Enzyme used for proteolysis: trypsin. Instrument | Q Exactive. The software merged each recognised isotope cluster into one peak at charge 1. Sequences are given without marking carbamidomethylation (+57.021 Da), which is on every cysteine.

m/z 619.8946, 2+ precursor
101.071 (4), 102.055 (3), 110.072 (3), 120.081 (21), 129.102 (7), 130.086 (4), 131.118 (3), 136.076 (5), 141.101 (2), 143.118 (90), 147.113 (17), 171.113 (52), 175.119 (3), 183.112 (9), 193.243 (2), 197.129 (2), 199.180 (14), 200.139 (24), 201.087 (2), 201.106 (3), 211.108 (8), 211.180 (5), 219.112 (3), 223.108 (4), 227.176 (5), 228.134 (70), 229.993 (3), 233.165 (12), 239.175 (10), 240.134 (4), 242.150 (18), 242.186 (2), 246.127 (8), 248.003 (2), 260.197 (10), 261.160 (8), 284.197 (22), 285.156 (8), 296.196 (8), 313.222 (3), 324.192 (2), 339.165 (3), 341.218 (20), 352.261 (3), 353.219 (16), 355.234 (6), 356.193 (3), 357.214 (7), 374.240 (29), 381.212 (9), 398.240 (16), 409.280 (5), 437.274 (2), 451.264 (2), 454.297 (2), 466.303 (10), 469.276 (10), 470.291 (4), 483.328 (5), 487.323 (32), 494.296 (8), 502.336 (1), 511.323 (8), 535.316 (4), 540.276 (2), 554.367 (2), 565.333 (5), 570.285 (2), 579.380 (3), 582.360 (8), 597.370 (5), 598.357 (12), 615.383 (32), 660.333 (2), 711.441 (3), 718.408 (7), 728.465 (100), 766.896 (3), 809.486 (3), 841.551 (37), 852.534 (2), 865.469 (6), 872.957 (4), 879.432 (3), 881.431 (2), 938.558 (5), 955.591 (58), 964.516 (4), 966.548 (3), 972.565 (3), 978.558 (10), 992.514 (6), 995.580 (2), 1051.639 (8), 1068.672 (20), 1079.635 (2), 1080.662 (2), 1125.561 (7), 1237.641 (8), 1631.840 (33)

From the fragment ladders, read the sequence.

Given a precursor m/z of 619.8946 and a charge of 2+, the neutral mass equals 1237.775 Da.

In the y series, reading runs from the C-terminus and begins at water plus a proton (19.018):
y1 147.113: +128.095 = K
y2 260.197: +113.084 = L/I
y3 374.240: +114.043 = N
y4 487.323: +113.083 = L/I
y5 615.383: +128.060 = Q
y6 728.465: +113.082 = L/I
y7 841.551: +113.086 = L/I
y8 955.591: +114.040 = N
y9 1068.672: +113.081 = L/I
Delta mass, final y ion to intact peptide (MH+): 170.11 = a gap that fits A + V, or G + L/I (order open)

The b ions, taken from the N-terminus, build up from a proton (1.007):
b2 171.113: +170.106 = a gap that fits A + V, or G + L/I (order open)
b3 284.197: +113.084 = L/I
b4 398.240: +114.043 = N
b5 511.323: +113.083 = L/I

Together the steps give <170.106>LNLLQLNLK, with each open stretch written as its mass. L stands for leucine or isoleucine, which have the same mass.

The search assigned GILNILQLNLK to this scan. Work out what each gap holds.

170.106 = GI (calculated 170.106)
Calculated mass 1237.776 Da; observed 1237.775 Da.

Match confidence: 99%
Labelled peaks: 101.071 -> immonium Q | 129.102 -> y1-H2O | 130.086 -> y1-NH3 | 143.118 -> a2 | 147.113 -> y1 | 171.113 -> b2 | 199.180 -> int(IL-CO) | 200.139 -> int(LN-CO) | 227.176 -> int(IL) | 228.134 -> int(LN) | 242.150 -> int(LQ) | 242.186 -> y2-H2O | 260.197 -> y2 | 284.197 -> b3 | 341.218 -> int(ILN) | 355.234 -> int(ILQ) | 356.193 -> int(QLN) | 357.214 -> y3-NH3 | 374.240 -> y3 | 381.212 -> b4-NH3 | 398.240 -> b4 | 469.276 -> int(NILQ) | 483.328 -> a5 | 487.323 -> y4 | 494.296 -> b5-NH3 | 511.323 -> b5 | 598.357 -> y5-NH3 | 615.383 -> y5 | 711.441 -> y6-NH3 | 728.465 -> y6 | 841.551 -> y7 | 955.591 -> y8 | 1068.672 -> y9